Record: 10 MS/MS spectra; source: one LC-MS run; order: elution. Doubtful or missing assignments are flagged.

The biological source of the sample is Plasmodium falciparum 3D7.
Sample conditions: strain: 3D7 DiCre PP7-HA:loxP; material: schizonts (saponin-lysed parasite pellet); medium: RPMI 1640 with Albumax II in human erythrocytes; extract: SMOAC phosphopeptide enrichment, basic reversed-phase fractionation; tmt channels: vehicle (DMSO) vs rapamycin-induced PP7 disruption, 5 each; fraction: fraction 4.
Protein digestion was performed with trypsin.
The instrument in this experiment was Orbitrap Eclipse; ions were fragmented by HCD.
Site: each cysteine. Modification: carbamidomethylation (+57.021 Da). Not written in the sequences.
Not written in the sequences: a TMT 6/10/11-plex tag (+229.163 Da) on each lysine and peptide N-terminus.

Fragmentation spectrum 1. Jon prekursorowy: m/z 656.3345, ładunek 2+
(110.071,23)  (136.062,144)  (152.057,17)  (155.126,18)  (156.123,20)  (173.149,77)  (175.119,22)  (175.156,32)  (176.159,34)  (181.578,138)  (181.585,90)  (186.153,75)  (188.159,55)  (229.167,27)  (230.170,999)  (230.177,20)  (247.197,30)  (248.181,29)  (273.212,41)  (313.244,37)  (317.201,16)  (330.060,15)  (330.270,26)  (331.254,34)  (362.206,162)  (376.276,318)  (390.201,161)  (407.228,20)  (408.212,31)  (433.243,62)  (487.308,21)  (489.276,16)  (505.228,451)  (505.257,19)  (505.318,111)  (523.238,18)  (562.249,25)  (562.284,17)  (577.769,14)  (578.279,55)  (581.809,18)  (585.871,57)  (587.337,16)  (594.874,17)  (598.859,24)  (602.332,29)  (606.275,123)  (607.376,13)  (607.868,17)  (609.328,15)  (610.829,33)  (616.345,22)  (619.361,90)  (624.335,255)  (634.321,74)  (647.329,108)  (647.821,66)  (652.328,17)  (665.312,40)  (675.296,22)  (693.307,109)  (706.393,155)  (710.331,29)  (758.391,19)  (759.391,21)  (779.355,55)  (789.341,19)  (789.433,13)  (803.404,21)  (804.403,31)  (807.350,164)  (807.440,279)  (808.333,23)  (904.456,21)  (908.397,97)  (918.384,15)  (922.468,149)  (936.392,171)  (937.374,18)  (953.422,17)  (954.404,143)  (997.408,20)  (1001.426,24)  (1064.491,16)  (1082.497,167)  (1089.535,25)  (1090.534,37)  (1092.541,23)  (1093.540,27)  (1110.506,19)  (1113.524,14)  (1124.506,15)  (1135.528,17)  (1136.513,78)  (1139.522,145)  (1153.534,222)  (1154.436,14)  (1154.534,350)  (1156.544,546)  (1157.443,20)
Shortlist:
* CDTSNEK | 99%
Fragment matches: y1 = 376.276, y2 = 505.318, y3 = 619.361, y4 = 706.393, y5 = 807.440, y6 = 922.468, b1 = 390.201, b2 = 505.228, b3 = 606.275, b4 = 693.307, b5 = 807.350, b6 = 936.392, y2-18 = 487.308, y3-17 = 602.332, y5-18 = 789.433, y6-18 = 904.456, b4-18 = 675.296, b5-18 = 789.341, b6-18 = 918.384, a1 = 362.206, a3 = 578.279, a4 = 665.312, a5 = 779.355, a6 = 908.397, parent-18^2 = 647.329, parent-17^2 = 647.821, tag ion = 230.170

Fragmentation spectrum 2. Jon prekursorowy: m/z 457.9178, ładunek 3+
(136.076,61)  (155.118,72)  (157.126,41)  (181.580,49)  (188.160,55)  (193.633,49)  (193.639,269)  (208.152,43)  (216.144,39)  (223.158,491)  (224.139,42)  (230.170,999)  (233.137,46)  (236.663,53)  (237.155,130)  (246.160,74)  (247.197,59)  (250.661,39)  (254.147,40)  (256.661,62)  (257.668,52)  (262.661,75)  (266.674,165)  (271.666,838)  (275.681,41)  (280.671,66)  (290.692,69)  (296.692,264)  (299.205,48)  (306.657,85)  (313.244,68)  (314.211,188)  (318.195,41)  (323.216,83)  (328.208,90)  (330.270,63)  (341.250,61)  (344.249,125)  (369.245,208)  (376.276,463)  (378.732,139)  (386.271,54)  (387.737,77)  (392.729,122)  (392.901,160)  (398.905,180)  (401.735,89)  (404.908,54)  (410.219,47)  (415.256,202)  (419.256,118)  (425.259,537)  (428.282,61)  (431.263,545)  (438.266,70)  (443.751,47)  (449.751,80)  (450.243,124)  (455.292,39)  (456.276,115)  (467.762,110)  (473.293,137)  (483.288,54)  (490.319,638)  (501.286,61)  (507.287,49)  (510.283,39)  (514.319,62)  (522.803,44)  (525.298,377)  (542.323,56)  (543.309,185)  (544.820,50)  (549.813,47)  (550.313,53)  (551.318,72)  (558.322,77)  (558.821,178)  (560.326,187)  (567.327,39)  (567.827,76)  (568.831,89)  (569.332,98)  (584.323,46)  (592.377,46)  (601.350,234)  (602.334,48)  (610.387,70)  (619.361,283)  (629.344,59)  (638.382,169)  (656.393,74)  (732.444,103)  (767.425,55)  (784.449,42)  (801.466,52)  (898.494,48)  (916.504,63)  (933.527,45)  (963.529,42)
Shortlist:
* RSS(ph)LENK | 98%
Fragment matches: y1 = 376.276, y2 = 490.319, y3 = 619.361, y4 = 732.444, b1 = 386.271, b1^2 = 193.639, b2^2 = 237.155, y2-17 = 473.293, y3-18 = 601.350, y3-17 = 602.334, y5-98 = 801.466, b2-18 = 455.292, b2-17 = 456.276, b3-98 = 542.323, b3-98^2 = 271.666, b4-98^2 = 328.208, b5-98 = 784.449, b5-98^2 = 392.729, b6-98 = 898.494, b6-98^2 = 449.751, parent-98^3 = 425.259, tag ion = 230.170

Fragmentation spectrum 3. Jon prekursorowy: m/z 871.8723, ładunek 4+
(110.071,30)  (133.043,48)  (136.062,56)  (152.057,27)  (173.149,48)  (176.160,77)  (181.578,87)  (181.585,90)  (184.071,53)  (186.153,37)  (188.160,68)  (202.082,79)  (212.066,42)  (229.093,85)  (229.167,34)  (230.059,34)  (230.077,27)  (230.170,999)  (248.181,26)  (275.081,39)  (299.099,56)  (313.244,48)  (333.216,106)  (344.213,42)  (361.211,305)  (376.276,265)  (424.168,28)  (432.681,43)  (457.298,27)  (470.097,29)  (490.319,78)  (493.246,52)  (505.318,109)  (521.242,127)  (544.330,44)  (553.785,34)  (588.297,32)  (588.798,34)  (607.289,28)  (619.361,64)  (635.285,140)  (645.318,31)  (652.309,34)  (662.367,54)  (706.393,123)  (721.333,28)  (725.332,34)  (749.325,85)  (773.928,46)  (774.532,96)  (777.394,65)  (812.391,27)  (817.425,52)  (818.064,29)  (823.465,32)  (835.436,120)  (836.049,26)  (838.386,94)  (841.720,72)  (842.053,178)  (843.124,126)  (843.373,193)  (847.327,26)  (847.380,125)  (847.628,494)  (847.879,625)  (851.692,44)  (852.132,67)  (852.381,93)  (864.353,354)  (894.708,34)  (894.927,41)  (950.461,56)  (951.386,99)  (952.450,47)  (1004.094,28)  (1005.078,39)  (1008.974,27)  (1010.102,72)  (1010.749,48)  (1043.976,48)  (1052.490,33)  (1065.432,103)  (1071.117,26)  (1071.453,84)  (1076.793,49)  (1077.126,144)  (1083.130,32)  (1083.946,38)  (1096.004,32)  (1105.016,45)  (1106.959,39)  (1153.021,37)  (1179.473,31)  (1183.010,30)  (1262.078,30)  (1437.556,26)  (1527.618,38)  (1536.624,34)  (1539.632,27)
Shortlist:
* MCNNDSNNSSNNISRCNS(ph)RDESNEK | 85%
* MCNNDSNNS(ph)SNNISRCNSRDESNEK | 5%
Same sequence; the site is what is uncertain.
Fragment matches under the best match: y1 = 376.276, y2 = 505.318, y3 = 619.361, y4 = 706.393, y5 = 835.436, y6 = 950.461, y7^2 = 553.785, b1 = 361.211, b2 = 521.242, b3 = 635.285, b4 = 749.325, b5 = 864.353, b6 = 951.386, b7 = 1065.432, b8 = 1179.473, y5-18 = 817.425, y8-98^2 = 588.297, y9-98^2 = 645.318, y10-98^2 = 725.332, y11-18^2 = 843.373, y20-98^2 = 1262.078, b5-17 = 847.327, a1 = 333.216, a2 = 493.246, a3 = 607.289, a4 = 721.333, parent-98^4 = 847.380, C(cam) immonium = 133.043, tag ion = 230.170, y8-98^2 iso1 = 588.798

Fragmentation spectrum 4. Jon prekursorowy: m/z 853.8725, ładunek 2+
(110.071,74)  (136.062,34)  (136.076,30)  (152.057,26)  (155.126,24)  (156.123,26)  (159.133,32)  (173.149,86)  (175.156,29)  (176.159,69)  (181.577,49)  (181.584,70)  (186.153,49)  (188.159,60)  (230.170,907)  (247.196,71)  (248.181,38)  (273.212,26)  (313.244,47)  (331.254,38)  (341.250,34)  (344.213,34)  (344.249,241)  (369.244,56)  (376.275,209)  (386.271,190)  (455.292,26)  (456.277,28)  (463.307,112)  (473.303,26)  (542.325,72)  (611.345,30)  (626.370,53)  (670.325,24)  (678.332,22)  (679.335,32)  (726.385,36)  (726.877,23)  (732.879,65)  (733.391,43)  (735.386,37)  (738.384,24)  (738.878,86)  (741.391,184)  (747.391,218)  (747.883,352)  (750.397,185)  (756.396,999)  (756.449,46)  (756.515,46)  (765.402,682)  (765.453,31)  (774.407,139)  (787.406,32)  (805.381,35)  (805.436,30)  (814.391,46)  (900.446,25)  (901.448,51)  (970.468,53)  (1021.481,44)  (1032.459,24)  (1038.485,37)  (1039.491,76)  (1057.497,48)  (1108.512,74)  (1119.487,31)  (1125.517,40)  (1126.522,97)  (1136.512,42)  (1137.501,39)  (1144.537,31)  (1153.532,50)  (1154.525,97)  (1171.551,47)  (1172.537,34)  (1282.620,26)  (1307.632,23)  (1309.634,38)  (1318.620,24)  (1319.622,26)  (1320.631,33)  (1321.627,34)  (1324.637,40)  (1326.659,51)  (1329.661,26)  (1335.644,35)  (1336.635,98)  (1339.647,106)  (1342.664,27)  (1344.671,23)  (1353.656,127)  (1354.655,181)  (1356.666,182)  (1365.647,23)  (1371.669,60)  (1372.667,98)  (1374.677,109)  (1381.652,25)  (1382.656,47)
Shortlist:
* RSS(ph)S(ph)NCYSK | 90%
Fragment matches: y1 = 376.275, y2 = 463.307, y3 = 626.370, y5 = 900.446, b1 = 386.271, b2 = 473.303, b2-18 = 455.292, b2-17 = 456.277, b3-98 = 542.325, Y immonium = 136.076, tag ion = 230.170

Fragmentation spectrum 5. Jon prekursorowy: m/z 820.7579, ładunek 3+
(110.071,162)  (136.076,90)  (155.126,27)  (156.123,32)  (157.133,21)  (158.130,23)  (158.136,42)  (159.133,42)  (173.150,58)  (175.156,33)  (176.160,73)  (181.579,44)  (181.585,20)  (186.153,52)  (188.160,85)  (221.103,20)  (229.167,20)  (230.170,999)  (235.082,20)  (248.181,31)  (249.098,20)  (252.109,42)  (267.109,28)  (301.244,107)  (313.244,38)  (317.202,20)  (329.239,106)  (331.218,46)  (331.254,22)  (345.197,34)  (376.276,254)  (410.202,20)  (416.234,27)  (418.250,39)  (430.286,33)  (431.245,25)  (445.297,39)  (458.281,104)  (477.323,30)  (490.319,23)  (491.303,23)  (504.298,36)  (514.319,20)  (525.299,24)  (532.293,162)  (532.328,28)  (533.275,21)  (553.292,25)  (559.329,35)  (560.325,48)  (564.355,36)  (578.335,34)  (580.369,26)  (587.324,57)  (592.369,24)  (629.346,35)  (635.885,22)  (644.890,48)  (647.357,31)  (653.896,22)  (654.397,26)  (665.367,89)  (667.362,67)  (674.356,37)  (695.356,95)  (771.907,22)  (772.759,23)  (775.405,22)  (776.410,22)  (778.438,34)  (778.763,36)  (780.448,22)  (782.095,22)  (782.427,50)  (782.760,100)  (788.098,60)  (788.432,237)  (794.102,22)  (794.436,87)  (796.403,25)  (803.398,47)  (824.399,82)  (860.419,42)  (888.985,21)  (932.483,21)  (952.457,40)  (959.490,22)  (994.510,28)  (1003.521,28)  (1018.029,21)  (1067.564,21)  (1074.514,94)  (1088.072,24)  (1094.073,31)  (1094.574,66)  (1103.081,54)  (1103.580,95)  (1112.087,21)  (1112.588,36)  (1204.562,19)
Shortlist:
* VEESEGVDENRKSS(ph)K | 80%
* VEESEGVDENRKS(ph)SK | 15%
Same sequence; the site is what is uncertain.
Fragment matches under the best match: y1 = 376.276, b1 = 329.239, b2 = 458.281, b3 = 587.324, b4 = 674.356, b5 = 803.398, b6 = 860.419, b7 = 959.490, b8 = 1074.514, y2-98 = 445.297, y3-98 = 532.328, y6-98^2 = 580.369, y7-98^2 = 644.890, y10-98^2 = 780.448, a1 = 301.244, a2 = 430.286, a3 = 559.329, a5 = 775.405, parent-98^3 = 788.098, tag ion = 230.170, a5 iso1 = 776.410

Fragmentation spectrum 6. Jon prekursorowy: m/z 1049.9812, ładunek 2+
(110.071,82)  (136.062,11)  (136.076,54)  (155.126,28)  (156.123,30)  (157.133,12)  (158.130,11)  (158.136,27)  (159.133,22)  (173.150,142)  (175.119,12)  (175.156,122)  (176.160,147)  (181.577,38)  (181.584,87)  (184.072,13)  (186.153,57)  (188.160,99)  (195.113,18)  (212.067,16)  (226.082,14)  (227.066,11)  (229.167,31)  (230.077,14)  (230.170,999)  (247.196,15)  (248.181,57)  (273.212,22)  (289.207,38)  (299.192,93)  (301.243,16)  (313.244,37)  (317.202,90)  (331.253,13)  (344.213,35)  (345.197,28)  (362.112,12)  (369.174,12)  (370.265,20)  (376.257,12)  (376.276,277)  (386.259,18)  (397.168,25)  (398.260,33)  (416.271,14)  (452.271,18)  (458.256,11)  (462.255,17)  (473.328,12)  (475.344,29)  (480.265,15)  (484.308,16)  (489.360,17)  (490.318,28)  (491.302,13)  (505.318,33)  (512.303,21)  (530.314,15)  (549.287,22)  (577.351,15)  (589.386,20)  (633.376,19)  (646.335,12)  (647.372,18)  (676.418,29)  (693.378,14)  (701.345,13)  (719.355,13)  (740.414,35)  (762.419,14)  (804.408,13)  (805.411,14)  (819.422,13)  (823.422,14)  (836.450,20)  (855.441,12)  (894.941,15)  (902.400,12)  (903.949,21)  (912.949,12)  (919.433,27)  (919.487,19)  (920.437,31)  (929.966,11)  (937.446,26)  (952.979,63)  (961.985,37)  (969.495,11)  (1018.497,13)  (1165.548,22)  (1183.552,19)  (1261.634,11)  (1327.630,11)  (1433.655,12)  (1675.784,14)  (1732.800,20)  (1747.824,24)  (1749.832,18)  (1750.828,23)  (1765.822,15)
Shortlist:
* SVNYEDVM(ox)CS(ph)NVK | 60%
* S(ph)VNYEDVM(ox)CSNVK | 35%
Same sequence; the site is what is uncertain.
Fragment matches under the best match: y1 = 376.276, y2 = 475.344, y3 = 589.386, b1 = 317.202, b2 = 416.271, b3 = 530.314, b4 = 693.378, b6 = 937.446, b8 = 1183.552, b2-18 = 398.260, b3-18 = 512.303, b5-18 = 804.408, b6-18 = 919.433, b7-18 = 1018.497, b8-18 = 1165.548, a1 = 289.207, Y immonium = 136.076, tag ion = 230.170

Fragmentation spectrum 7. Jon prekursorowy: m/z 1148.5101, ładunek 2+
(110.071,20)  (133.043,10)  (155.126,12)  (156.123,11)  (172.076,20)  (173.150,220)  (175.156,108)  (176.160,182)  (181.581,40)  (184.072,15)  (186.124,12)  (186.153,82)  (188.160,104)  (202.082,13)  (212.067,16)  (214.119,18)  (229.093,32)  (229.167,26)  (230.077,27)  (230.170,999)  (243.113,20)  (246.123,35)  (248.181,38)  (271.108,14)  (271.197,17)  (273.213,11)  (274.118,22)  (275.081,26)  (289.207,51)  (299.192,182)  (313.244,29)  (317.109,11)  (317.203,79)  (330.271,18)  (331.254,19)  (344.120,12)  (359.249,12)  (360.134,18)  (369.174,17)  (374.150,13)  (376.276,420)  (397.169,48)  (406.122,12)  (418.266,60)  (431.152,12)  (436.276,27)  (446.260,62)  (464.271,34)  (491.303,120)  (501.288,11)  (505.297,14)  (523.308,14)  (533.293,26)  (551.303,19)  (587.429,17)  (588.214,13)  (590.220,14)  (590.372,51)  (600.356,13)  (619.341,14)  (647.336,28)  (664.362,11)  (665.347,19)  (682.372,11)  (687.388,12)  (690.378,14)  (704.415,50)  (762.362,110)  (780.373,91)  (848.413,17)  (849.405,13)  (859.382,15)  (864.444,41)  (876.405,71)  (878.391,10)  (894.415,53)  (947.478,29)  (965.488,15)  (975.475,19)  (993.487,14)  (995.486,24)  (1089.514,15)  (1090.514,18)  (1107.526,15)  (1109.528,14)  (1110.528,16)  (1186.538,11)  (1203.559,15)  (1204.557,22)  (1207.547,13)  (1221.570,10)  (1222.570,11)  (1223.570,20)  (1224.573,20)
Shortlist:
* S(ph)FSNDNVNNMCNVDK | 50%
* SFS(ph)NDNVNNMCNVDK | 45%
Same sequence; the site is what is uncertain.
Fragment matches under the best match: y1 = 376.276, y2 = 491.303, y3 = 590.372, y4 = 704.415, y5 = 864.444, y6 = 995.486, y7 = 1109.528, y8 = 1223.570, b1 = 397.169, y1-17 = 359.249, y4-17 = 687.388, b2-98 = 446.260, b3-98 = 533.293, b4-98 = 647.336, b5-98 = 762.362, b6-98 = 876.405, b7-98 = 975.475, b8-98 = 1089.514, b9-98 = 1203.559, a1 = 369.174, SND internal = 317.109, NDN internal = 344.120, NNM internal = 360.134, CNV internal = 374.150, NMC internal = 406.122, SNDN internal = 431.152, C(cam) immonium = 133.043, tag ion = 230.170, b8-98 iso1 = 1090.514, y7 iso1 = 1110.528, b9-98 iso1 = 1204.557, y8 iso1 = 1224.573

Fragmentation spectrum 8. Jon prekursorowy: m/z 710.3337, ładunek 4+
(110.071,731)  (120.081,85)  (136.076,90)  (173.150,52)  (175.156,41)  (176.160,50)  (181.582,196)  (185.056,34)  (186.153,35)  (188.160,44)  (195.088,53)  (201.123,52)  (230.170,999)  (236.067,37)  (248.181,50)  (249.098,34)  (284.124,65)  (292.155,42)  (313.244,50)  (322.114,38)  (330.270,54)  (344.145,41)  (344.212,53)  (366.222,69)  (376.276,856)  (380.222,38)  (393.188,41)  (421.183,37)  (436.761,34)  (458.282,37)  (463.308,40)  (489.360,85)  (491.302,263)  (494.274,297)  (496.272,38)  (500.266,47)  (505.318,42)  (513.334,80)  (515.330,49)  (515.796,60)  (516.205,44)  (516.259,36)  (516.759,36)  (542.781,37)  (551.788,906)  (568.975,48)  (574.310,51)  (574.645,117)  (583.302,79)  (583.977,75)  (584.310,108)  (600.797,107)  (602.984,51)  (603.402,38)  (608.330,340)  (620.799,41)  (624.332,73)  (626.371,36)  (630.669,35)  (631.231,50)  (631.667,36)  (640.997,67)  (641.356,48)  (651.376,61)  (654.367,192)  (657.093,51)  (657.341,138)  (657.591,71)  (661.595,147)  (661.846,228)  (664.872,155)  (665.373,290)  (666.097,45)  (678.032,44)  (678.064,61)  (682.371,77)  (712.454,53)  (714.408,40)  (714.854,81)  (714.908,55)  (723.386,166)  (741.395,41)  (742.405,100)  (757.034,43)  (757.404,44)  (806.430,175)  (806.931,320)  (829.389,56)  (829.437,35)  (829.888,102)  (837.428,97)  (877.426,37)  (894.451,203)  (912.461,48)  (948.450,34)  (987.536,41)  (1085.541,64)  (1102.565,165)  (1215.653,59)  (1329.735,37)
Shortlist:
* GRTNTLDDIIVS(ph)DHGNS(ph)YDK | 99%
Fragment matches: y1 = 376.276, y2 = 491.302, y3 = 654.367, b5^2 = 380.222, b6^2 = 436.761, b7 = 987.536, b7^2 = 494.274, b8 = 1102.565, b8^2 = 551.788, b9 = 1215.653, b9^2 = 608.330, b10^2 = 664.872, b11^2 = 714.408, y4-98 = 723.386, y5-98 = 837.428, y6-98 = 894.451, y7-98^2 = 516.259, b4-17 = 641.356, b5-17 = 742.405, b8-17 = 1085.541, b8-18^2 = 542.781, b13-98^2 = 806.430, HG internal = 195.088, LDD internal = 344.145, H immonium = 110.071, Y immonium = 136.076, tag ion = 230.170, y7-98^2 iso1 = 516.759, b11^2 iso1 = 714.908, b13-98^2 iso1 = 806.931

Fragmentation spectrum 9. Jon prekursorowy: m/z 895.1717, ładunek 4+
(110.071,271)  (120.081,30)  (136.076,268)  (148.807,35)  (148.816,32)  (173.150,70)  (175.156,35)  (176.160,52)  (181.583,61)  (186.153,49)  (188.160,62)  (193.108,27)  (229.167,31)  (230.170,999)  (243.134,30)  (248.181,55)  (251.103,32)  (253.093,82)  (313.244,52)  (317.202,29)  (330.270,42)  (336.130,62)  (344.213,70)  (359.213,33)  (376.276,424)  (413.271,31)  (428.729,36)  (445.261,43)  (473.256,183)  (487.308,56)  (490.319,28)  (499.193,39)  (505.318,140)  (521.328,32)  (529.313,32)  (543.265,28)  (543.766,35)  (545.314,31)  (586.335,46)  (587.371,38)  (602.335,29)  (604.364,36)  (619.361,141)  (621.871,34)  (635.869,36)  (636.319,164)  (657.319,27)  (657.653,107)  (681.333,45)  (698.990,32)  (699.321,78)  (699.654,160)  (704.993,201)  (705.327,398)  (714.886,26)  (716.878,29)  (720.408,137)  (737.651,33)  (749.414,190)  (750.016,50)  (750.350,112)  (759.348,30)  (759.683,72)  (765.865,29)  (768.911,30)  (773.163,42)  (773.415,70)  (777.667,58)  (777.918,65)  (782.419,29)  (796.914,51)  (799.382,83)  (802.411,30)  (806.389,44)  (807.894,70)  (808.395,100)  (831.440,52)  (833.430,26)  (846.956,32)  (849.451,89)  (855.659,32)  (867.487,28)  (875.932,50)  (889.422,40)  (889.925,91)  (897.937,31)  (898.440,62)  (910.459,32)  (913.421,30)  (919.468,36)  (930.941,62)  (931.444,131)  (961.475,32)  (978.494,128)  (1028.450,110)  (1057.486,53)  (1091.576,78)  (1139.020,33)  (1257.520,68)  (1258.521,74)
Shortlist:
* NEYYNDNDKYT(ph)HDYILEETNEK | 80%
* NEYYNDNDKYTHDY(ph)ILEETNEK | 15%
Same sequence; the site is what is uncertain.
Fragment matches under the best match: y1 = 376.276, y2 = 505.318, y3 = 619.361, y4 = 720.408, y5 = 849.451, y6 = 978.494, y7 = 1091.576, b1 = 344.213, b2 = 473.256, b3 = 636.319, b4 = 799.382, b5 = 913.421, b6 = 1028.450, b8 = 1257.520, b9^2 = 807.894, b10^2 = 889.422, b13^3 = 737.651, y2-18 = 487.308, y3-17 = 602.335, y5-18 = 831.440, y6-17 = 961.475, b11-98^2 = 930.941, a2 = 445.261, H immonium = 110.071, Y immonium = 136.076, tag ion = 230.170, b9^2 iso1 = 808.395, b11-98^2 iso1 = 931.444, b8 iso1 = 1258.521

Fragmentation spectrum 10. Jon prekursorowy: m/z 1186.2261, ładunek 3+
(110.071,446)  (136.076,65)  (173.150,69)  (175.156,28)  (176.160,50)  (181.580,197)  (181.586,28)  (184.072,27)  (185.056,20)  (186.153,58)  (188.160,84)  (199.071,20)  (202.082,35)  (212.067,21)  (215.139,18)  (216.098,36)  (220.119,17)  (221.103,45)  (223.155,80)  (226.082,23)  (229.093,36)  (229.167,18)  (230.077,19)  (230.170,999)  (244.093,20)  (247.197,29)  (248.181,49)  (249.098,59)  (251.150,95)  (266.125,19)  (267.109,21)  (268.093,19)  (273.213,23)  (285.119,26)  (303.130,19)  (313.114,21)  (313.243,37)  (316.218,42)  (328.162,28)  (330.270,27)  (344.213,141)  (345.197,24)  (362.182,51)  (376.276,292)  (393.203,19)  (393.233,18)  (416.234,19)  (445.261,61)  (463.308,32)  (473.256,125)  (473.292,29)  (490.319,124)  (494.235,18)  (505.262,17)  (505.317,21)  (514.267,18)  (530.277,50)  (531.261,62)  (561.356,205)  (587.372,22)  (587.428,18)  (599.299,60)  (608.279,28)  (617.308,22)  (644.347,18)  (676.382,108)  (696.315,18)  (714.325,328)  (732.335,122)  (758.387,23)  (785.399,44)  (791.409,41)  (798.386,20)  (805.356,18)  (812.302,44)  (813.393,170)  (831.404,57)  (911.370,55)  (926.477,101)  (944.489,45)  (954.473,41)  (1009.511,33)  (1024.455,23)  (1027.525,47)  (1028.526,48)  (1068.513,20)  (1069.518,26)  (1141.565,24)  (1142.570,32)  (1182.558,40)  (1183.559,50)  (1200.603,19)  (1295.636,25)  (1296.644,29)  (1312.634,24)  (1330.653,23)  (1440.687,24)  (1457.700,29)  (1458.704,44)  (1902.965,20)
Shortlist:
* NEGS(ph)DVLTNSTQHLENNVINNYDDANK | 80%
* NEGSDVLT(ph)NSTQHLENNVINNYDDANK | 15%
Same sequence; the site is what is uncertain.
Fragment matches under the best match: y1 = 376.276, y2 = 490.319, y3 = 561.356, y4 = 676.382, y5 = 791.409, y6 = 954.473, y7 = 1068.513, y8 = 1182.558, y9 = 1295.636, b1 = 344.213, b2 = 473.256, b3 = 530.277, b5 = 812.302, b6 = 911.370, b7 = 1024.455, y2-17 = 473.292, b4-98 = 599.299, b5-98 = 714.325, b6-98 = 813.393, b7-98 = 926.477, b8-98 = 1027.525, b9-98 = 1141.565, b12-98 = 1457.700, a1 = 316.218, a2 = 445.261, NS-18 internal = 184.072, NS internal = 202.082, LT internal = 215.139, TN internal = 216.098, HL-28 internal = 223.155, EN-18 internal = 226.082, NN internal = 229.093, EN internal = 244.093, HL internal = 251.150, QH internal = 266.125, TNS-18 internal = 285.119, TNS internal = 303.130, NNV internal = 328.162, HLEN internal = 494.235, H immonium = 110.071, Y immonium = 136.076, tag ion = 230.170, b8-98 iso1 = 1028.526, y7 iso1 = 1069.518, b9-98 iso1 = 1142.570, y8 iso1 = 1183.559, y9 iso1 = 1296.644, b12-98 iso1 = 1458.704